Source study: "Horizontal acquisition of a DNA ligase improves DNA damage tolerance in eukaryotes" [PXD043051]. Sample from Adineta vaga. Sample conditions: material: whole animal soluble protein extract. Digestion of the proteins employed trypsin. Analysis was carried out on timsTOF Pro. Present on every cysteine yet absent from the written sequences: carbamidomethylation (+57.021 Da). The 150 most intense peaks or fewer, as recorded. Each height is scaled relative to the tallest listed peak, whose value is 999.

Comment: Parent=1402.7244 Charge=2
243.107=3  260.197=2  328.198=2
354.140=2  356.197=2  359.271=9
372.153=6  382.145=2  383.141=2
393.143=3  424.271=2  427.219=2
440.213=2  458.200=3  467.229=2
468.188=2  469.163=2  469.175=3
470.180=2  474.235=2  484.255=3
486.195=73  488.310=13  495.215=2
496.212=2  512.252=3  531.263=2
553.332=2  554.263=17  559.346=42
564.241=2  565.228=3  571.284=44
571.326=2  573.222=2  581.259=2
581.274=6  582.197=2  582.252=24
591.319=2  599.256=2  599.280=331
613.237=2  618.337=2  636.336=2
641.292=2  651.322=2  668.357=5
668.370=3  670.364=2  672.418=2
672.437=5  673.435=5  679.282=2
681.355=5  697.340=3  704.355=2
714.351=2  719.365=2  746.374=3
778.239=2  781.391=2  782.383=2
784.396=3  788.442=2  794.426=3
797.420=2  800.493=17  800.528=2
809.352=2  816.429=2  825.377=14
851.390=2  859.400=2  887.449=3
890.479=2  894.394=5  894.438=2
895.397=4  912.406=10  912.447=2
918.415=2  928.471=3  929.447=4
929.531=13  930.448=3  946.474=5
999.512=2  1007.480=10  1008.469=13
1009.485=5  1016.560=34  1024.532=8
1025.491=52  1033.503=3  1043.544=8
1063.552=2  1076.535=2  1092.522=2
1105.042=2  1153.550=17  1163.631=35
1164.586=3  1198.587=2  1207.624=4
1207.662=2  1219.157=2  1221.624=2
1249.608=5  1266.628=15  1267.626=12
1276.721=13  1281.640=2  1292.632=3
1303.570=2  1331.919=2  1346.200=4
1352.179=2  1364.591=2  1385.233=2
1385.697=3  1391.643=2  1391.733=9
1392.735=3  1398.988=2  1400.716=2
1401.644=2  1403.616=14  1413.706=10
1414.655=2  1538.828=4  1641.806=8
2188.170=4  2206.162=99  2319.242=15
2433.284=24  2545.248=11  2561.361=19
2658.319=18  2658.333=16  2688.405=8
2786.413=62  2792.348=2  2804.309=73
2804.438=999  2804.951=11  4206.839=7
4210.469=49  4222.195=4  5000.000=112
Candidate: DQQNIPESIQLFDIFSEQIAEVIK
How sure: 0.99
Modified residues: none; Share of listed intensity explained: 77%; Bond coverage: 21 of 23; Precursor neutral mass: 2803.434 Da
Explained peaks: 260.197 is y2; 354.140 is b3-H2O; 359.271 is y3; 372.153 is b3; 427.219 is int. IPES; 458.200 is a4; 468.188 is b4-H2O; 469.163 is b4-NH3; 484.255 is int. QQNI; 486.195 is b4; 488.310 is y4; 559.346 is y5; 571.284 is a5; 581.274 is b5-H2O; 582.252 is b5-NH3; 599.280 is b5; 672.437 is y6; 800.493 is y7; 825.377 is b7; 890.479 is y15++; 894.394 is b8-H2O; 895.397 is b8-H2O isotope; 912.406 is b8; 929.531 is y8; 1007.480 is b9-H2O; 1008.469 is b9-NH3; 1016.560 is y9; 1025.491 is b9; 1153.550 is b10; 1163.631 is y10; 1249.608 is b11-NH3; 1266.628 is b11; 1267.626 is b11 isotope; 1276.721 is y11; 1391.733 is y12; 1392.735 is y12 isotope; 1413.706 is b12; 1538.828 is y13; 1641.806 is b14; 2188.170 is y19-H2O; 2206.162 is y19; 2319.242 is y20; 2433.284 is y21; 2545.248 is b22; 2561.361 is y22; 2658.333 is b23; 2804.438 is p